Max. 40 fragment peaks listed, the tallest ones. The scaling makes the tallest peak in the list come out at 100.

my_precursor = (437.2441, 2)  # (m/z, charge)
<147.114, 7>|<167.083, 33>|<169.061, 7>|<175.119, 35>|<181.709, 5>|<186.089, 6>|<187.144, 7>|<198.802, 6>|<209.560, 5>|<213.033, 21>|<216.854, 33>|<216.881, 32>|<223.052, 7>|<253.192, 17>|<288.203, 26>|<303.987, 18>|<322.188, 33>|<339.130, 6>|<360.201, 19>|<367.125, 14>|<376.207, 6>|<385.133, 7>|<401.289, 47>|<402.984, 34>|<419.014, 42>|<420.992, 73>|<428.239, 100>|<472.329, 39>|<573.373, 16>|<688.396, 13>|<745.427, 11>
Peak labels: 175.119: y1, 288.203: y2, 401.289: y3, 472.329: y4, 573.373: y5, 688.396: y6, 745.427: y7, 186.089: b2, 169.061: b2-17, 385.133: b4-17, 428.239: prec-18^2
Proposed peptides:
1) QGDTALLR (confident, 99%)
Modifications: none
Monoisotopic mass: 872.4716 Da
Error: +2.4 ppm
Bond coverage: 7 of 7
Protein's organism: Danio rerio

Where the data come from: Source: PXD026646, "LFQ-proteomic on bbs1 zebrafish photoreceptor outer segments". Sample from Danio rerio. Outer segments isolated from dissected retinae, sucrose gradient enrichment, iST kit digestion (trypsin), iRT spike-in; nanoLC C18 (M-Class) on Q Exactive HF-X, DDA top20 HCD, label-free quantification. Proteins were subjected to digestion with trypsin. These are HCD spectra.